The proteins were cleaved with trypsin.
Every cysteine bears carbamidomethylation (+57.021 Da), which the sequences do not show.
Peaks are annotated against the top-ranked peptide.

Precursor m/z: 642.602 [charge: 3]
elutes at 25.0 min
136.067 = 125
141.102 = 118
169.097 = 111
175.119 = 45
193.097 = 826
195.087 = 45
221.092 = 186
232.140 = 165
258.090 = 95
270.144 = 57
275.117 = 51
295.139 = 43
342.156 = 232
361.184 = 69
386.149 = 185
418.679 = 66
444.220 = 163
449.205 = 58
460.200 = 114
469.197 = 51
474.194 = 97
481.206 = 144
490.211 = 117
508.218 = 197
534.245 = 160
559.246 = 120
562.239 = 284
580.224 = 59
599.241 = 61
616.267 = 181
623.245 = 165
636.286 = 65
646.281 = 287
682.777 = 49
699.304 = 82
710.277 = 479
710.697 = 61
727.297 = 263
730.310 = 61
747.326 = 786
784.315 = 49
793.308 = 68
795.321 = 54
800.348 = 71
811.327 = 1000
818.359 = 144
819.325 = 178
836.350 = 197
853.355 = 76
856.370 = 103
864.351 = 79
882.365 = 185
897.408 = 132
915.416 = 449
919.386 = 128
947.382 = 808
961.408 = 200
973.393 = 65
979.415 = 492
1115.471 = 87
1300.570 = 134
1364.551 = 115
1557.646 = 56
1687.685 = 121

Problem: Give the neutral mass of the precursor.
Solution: Neutral mass = 3 × (m/z − 1.00728) = 1924.784 Da.

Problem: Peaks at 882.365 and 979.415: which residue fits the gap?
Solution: The two peaks differ by 97.050; this matches proline (P), residue mass 97.053.

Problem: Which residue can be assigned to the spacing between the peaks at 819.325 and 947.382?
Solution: The difference is 128.057, which corresponds to glutamine (Q), residue mass 128.059.

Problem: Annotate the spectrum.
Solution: y1 +R = 175.119; y2 +G = 232.140; y3 +E = 361.184; y4 +M(ox) = 508.218; y5 +D = 623.245; y6 +S = 710.277; y7 +T = 811.327; y8 +A = 882.365; y9 +P = 979.415; y9^2 = 490.211; y12 +PCQ = 1364.551; y12^2 = 682.777; y15^2 +FGH = 853.355; b2 +GY = 221.092; b5 +FGH = 562.239; b7 +PC = 819.325; b8 +Q = 947.382; b8^2 = 474.194; b10 +PA = 1115.471; y4-CH4SO = 444.220; y5-CH4SO = 559.246; y6-CH4SO = 646.281; y7-CH4SO = 747.326; y7-H2O = 793.308; y8-CH4SO = 818.359; y8-H2O = 864.351; y9-CH4SO = 915.416; y9-H2O = 961.408; y9-H2O^2 = 481.206; y15-H2O = 1687.685; a2 = 193.097; a5 = 534.245; a8 = 919.386; int PA-CO = 141.102; int PA = 169.097; int GH = 195.087; int PC = 258.090; int PAT = 270.144; int FGH = 342.156; int PCQ = 386.149

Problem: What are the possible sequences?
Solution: GYFGHPCQPATSDM(ox)EGR
Conf.: almost certain

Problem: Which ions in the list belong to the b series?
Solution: b2, b5, b7, b8 and b10.